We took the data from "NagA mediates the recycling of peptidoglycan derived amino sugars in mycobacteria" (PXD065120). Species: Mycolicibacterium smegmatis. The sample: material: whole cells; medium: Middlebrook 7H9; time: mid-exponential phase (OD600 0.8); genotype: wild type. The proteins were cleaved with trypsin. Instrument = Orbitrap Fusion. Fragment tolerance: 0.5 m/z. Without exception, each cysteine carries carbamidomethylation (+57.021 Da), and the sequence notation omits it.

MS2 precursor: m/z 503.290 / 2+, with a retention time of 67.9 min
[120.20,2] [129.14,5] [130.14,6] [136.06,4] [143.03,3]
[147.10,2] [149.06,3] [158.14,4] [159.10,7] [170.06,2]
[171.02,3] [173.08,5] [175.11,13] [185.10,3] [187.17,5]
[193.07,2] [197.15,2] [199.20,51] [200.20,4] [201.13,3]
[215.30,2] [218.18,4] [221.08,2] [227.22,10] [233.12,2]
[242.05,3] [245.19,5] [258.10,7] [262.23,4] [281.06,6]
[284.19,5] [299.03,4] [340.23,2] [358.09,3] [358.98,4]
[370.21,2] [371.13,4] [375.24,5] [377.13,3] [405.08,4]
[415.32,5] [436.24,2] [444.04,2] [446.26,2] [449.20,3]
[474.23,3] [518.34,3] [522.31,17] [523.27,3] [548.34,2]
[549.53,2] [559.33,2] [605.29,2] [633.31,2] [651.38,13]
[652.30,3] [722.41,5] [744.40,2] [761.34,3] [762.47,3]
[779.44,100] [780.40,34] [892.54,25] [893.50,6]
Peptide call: ILGAEFLSR (99%)
Formula: C46H76N12O13
Monoisotopic mass: 1004.5655 Da
Explained intensity: 70%
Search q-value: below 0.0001
Protein: Phosphoribosylglycinamide formyltransferase (purN, I7FKH1)
Protein positions: 101-109
Organism: Mycolicibacterium smegmatis
Observed mass: 1004.565 Da
What each peak is:
[120.20,2] [imm. F] [129.14,5] [?] [130.14,6] [?] [136.06,4] [?] [143.03,3] [?]
[147.10,2] [?] [149.06,3] [?] [158.14,4] [y1-NH3+] [159.10,7] [?] [170.06,2] [?]
[171.02,3] [?] [173.08,5] [?] [175.11,13] [y1+] [185.10,3] [?] [187.17,5] [?]
[193.07,2] [?] [197.15,2] [?] [199.20,51] [a2+] [200.20,4] [?] [201.13,3] [?]
[215.30,2] [?] [218.18,4] [?] [221.08,2] [?] [227.22,10] [b2+] [233.12,2] [?]
[242.05,3] [?] [245.19,5] [y2-NH3+] [258.10,7] [?] [262.23,4] [y2+] [281.06,6] [?]
[284.19,5] [b3+] [299.03,4] [?] [340.23,2] [?] [358.09,3] [?] [358.98,4] [?]
[370.21,2] [?] [371.13,4] [?] [375.24,5] [y3+] [377.13,3] [?] [405.08,4] [?]
[415.32,5] [?] [436.24,2] [?] [444.04,2] [?] [446.26,2] [?] [449.20,3] [?]
[474.23,3] [?] [518.34,3] [?] [522.31,17] [y4+] [523.27,3] [y4+ isotope] [548.34,2] [?]
[549.53,2] [?] [559.33,2] [?] [605.29,2] [?] [633.31,2] [y5-H2O+] [651.38,13] [y5+]
[652.30,3] [y5+ isotope] [722.41,5] [y6+] [744.40,2] [b7+] [761.34,3] [y7-H2O+] [762.47,3] [y7-NH3+]
[779.44,100] [y7+] [780.40,34] [y7+ isotope] [892.54,25] [y8+] [893.50,6] [y8+ isotope]